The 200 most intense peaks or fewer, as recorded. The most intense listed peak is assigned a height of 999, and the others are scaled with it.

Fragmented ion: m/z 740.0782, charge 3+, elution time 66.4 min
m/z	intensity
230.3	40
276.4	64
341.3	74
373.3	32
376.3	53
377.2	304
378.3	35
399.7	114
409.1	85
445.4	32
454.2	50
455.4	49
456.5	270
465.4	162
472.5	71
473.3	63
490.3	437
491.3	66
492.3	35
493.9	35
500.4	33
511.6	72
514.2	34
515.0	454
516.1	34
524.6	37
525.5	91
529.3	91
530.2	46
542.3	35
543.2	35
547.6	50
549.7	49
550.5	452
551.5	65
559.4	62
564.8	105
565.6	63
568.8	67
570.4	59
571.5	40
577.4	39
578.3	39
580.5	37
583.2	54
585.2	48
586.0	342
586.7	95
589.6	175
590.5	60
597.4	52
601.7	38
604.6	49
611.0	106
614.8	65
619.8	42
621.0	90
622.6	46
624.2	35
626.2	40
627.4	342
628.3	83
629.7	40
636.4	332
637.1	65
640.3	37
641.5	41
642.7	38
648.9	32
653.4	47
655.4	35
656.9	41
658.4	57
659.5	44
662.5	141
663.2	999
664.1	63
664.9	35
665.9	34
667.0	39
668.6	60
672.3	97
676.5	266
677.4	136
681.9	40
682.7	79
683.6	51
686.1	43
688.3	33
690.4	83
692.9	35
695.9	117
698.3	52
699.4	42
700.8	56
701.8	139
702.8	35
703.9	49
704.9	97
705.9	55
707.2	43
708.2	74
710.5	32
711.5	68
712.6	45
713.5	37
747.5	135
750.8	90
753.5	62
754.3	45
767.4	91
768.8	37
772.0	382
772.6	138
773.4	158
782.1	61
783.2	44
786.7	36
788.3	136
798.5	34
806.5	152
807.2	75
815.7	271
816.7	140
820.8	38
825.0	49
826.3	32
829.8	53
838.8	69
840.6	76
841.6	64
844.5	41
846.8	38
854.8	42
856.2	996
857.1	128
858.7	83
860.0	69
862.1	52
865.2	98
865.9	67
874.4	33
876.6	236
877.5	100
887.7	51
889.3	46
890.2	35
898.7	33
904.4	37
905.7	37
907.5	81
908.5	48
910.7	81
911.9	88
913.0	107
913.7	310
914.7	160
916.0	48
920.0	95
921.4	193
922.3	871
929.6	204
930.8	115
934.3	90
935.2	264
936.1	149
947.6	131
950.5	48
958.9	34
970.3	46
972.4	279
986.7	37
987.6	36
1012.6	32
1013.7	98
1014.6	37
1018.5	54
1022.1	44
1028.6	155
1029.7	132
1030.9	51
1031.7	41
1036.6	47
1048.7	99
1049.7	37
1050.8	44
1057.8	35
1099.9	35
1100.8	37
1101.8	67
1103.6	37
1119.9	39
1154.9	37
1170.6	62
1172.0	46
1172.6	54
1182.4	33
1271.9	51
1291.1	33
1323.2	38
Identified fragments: 377.2: y3 +TTR; 490.3: y4 +L; 589.6: y5 +V; 676.5: y6 +S; 747.5: y7 +A; 876.6: y8 +E; 947.6: y9 +A; 1048.7: y10 +T; 701.8: y14++; 929.6: b7; 1028.6: b8 +V; 515.0: b8++; 550.5: b9++ +A; 586.0: b10++ +A; 1271.9: b11 +T; 636.4: b11++; 772.0: b14++ +AEA; 815.7: b15++ +S; 865.2: b16++ +V; 972.4: b18++ +LT; 627.4: b11-H2O++; 663.2: b12-H2O++; 806.5: b15-H2O++; 856.2: b16-H2O++; 1013.7: b19-H2O++; 445.4: a3; 378.3: y3 M+1; 491.3: y4 M+1; 590.5: y5 M+1; 677.4: y6 M+1; 877.5: y8 M+1; 1049.7: y10 M+1
Call: [TMT6plex]-TAAQNTLVAATAEASVLTTR (confidence 99%)
Modifications: a TMT 6/10/11-plex tag on the N-terminus
Chemical formula: C91[13C]4H165N26[15N]O33
Share of listed intensity explained: 41%
Bond coverage: 13 of 19
Protein: WWE domain-containing protein (PECAL_2P25910, A0A8J2SG83)
Taxon: Pelagomonas calceolata
Order not fixed by the main ion series: T1-T6, T19-R20

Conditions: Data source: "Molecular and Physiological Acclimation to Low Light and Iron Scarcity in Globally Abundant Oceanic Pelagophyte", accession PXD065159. Species sampled: Pelagomonas calceolata. Recorded for this sample: strain: CCMP1756; material: cells; medium: Aquil synthetic seawater; mixed conditions: iron replete, deplete and resupply at high and low light, day and night, plus pooled reference; fraction: 10. For digestion, trypsin was used. Data were collected with CID fragmentation on LTQ Orbitrap Velos. Expect fragment mass errors of up to 0.5 m/z.